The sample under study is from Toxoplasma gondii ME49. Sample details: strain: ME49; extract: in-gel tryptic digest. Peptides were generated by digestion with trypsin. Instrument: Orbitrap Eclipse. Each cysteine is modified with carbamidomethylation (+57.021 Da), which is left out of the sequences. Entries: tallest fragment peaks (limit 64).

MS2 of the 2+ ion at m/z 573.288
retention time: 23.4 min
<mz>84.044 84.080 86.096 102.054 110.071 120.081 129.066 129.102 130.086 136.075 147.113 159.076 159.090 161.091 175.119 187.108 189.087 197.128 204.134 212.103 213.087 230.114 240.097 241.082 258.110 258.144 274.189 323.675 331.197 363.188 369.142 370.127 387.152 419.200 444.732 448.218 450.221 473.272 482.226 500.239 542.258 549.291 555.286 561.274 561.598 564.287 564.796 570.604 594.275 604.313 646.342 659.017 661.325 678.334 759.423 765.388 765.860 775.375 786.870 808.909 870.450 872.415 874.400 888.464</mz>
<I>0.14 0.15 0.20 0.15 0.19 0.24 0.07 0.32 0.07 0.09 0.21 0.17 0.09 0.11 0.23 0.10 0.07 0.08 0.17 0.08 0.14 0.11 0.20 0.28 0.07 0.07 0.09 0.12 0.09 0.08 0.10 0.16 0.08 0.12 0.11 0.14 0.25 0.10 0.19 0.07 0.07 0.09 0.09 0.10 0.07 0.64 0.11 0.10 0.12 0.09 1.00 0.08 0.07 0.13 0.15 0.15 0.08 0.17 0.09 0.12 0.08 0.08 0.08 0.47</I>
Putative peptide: QEELPVSSEK
Match confidence: confident
Alternatives: none
PTMs: none; Matched intensity: 62%; Cleavages seen: 7 of 9; Protein: Chaperone clpB protein, putative (TGME49_268650, S8F0V8); Residues: 967-976; Observed mass: 1144.561 Da
Peak labels:
ion	m/z
y6+	646.34
precursor-H2O++	564.29
y8+	888.46
y1-H2O+	129.10
b2-NH3+	241.08
y4+	450.22
y1+	147.11
b2-H2O+	240.10
imm. L/I	86.10
b4-H2O+	482.23
b3-NH3+	370.13
y7+	759.42
b7-H2O+	765.39
imm. K-NH3	84.08
imm. E	102.05
imm. E-H2O	84.04
b6-H2O+	678.33
y6++	323.68
a2+	230.11
y8++	444.73
int(VS)	187.11
b3-H2O+	369.14
y5+	549.29
y8-H2O+	870.45
int(PV)	197.13
b3+	387.15
y3+	363.19
b4+	500.24
y2-H2O+	258.14
b2+	258.11
y1-NH3+	130.09